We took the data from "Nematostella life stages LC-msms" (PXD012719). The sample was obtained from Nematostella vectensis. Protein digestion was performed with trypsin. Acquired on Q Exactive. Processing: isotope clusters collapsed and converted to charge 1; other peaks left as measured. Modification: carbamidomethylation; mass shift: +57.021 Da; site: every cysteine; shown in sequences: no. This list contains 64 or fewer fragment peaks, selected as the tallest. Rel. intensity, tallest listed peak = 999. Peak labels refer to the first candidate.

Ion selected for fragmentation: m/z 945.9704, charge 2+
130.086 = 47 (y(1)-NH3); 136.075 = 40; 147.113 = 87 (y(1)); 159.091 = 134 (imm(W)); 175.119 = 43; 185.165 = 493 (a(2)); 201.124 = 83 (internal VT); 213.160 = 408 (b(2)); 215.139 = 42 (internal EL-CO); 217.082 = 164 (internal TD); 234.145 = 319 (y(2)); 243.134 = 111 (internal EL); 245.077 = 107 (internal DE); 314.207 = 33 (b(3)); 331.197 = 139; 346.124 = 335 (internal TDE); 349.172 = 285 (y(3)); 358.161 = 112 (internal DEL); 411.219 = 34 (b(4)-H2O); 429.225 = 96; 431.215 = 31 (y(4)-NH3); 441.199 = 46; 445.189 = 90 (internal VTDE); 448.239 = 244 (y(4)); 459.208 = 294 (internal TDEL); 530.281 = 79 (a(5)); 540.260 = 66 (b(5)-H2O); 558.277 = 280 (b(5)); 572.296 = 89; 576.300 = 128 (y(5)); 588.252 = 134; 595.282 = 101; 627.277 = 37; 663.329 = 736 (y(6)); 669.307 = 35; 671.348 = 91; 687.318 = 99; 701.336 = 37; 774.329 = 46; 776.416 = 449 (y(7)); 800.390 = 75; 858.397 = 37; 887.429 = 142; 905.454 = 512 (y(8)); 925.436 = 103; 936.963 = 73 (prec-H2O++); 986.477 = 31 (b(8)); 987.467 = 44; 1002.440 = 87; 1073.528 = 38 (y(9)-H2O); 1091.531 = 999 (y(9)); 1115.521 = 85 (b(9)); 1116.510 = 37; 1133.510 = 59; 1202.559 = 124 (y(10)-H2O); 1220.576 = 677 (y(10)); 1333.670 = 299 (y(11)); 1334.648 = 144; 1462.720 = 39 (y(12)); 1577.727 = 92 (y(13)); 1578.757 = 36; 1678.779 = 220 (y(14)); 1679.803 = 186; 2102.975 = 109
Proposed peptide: IVTDELEWEISQVDSK (confidence 0.99)
Mods: none; Precursor mass error: +0.2 ppm; Bond coverage: 14 of 15; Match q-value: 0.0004; Precursor neutral mass: 1889.926 Da; Order taken from the database: I1-V2